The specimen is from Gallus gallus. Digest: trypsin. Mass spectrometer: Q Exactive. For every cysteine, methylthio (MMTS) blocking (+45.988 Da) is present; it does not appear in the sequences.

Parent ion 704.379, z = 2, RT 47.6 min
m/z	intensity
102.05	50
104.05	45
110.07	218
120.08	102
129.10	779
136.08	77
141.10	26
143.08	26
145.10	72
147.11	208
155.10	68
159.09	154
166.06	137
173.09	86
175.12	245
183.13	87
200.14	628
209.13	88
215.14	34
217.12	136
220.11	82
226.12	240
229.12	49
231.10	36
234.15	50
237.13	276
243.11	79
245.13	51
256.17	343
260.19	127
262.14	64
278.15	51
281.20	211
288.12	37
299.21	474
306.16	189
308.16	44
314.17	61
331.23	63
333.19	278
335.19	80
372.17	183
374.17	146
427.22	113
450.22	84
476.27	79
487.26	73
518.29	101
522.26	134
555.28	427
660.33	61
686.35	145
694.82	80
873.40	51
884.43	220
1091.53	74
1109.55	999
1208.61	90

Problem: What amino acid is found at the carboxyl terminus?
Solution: Lysine, K.

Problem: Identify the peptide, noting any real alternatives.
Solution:
1. AKVPQSFTVDTSK (0.99)

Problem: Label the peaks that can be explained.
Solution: 1109.55 y10, 129.10 y1-18, 200.14 b2, 299.21 b3, 555.28 y10(2+), 884.43 y8, 281.20 b3-18, 147.11 y1, 217.12 y2-17, 120.08 imm(F), 1208.61 y11, 450.22 y4, 335.19 y3, 1091.53 y10-18, 660.33 PQSFTV internal, 234.15 y2

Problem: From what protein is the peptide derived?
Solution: Filamin B (FLNB, A0A1D5NYG3), residues 1456 to 1468 (shared; other genes: 1).

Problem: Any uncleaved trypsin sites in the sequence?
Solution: The number of missed sites is 1: after K2.

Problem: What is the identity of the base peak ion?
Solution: The signal at m/z 1109.55 is annotated y10: the last 10 residues (PQSFTVDTSK), charge 1+.